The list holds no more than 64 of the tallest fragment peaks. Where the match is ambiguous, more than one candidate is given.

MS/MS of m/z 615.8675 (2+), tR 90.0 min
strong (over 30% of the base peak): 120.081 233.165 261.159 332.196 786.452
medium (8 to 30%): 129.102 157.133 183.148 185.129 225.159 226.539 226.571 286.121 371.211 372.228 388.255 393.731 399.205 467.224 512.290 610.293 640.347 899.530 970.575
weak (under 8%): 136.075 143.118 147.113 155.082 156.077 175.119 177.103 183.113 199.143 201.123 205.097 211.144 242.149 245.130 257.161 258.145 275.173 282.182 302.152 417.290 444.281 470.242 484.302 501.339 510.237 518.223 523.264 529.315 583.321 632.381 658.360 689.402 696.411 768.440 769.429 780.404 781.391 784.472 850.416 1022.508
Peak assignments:
| m/z | ion |
|---|---|
| 147.11 | y1 +K |
| 275.17 | y2 +Q |
| 388.26 | y3 +L |
| 501.34 | y4 +I |
| 632.38 | y5 +M |
| 689.40 | y6 +G |
| 786.45 | y7 +P |
| 393.73 | y7^2 |
| 899.53 | y8 +L |
| 970.58 | y9 +A |
| 261.16 | b2 +FL |
| 332.20 | b3 +A |
| 129.10 | y1-18 |
| 257.16 | y2-18 |
| 258.15 | y2-17 |
| 769.43 | y7-17 |
| 233.17 | a2 |
| 155.08 | int. PG |
| 157.13 | int. LA-28 |
| 183.15 | int. LP-28 |
| 185.13 | int. LA |
| 211.14 | int. LP |
| 242.15 | int. LQ |
| 245.13 | int. MI |
| 282.18 | int. ALP |
| 286.12 | int. PGM |
| 302.15 | int. GMI |
| 399.21 | int. LPGM |
| 512.29 | int. PGMIL |
| 640.35 | int. PGMILQ |
| 120.08 | imm F |
Candidate: FLALPGMILQK [0.99]
Elemental formula: C59H99N13O13S | Mass error: -0.1 ppm | Measured neutral mass: 1229.720 Da | Order taken from the database: F1-L2

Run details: The sample originates from Fervidobacterium pennivorans DSM 9078. Recorded for this sample: strain: DSM 9078; genome: CP003260. The peptides result from digestion with trypsin. Recorded on Orbitrap Exploris 480.